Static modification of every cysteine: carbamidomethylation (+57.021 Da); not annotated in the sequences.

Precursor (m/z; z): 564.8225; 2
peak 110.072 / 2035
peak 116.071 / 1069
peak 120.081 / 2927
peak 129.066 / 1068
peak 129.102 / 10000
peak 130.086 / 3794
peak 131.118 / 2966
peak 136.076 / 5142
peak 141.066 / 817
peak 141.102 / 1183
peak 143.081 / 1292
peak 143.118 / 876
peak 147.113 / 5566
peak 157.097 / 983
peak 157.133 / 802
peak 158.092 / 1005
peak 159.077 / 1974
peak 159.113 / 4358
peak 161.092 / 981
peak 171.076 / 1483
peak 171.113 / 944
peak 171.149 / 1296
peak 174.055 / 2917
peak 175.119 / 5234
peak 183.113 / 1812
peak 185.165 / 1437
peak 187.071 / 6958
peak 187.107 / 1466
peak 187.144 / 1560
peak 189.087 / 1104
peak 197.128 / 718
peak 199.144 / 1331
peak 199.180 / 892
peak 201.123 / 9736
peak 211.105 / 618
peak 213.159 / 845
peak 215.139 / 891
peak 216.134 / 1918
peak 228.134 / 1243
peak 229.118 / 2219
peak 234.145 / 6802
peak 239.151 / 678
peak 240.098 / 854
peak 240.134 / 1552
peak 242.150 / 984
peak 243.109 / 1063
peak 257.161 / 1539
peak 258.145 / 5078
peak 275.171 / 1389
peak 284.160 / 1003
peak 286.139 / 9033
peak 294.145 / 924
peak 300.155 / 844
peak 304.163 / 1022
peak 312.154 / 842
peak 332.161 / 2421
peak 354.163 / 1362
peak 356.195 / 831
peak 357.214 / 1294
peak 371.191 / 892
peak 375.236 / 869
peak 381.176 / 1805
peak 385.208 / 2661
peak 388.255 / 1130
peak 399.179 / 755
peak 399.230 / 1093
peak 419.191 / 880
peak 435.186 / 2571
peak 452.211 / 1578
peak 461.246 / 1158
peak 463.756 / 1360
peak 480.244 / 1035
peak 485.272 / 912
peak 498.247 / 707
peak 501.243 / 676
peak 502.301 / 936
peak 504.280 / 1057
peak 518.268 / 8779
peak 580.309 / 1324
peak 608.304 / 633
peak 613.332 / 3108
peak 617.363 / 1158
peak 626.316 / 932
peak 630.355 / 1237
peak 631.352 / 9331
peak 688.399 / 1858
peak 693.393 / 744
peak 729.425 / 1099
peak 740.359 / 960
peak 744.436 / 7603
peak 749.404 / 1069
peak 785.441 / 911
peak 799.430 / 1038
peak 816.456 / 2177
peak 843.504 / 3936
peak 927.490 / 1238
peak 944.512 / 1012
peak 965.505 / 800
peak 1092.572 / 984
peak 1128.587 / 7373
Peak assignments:
175.119: y1 +R
461.246: y4 +ATN
518.268: y5 +G
631.352: y6 +I
744.436: y7 +I
843.504: y8 +V
187.071: b2 +GE
286.139: b3 +V
385.208: b4 +V
158.092: y1-NH3
501.243: y5-NH3
159.077: a2
258.145: a3
357.214: a4
242.150: internal IGA
Top candidate: GEVVIIGATNR 99%
Mods: none
Precursor error: +0.5 ppm
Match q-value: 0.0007
Residues the ladder does not order: G1-E2, A8-N10

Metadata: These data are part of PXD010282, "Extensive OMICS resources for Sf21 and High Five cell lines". Species in the dataset: Spodoptera frugiperda and Trichoplusia ni. Experimental condition: strain: Sf21; material: cells; extract: tryptic peptides, high pH reversed-phase prefractionated; method: MaxQuant Andromeda peak list, HCD FTMS. The sample was digested using trypsin. Multiply charged fragments may be listed at their singly charged m/z, since the data were charge-deconvoluted.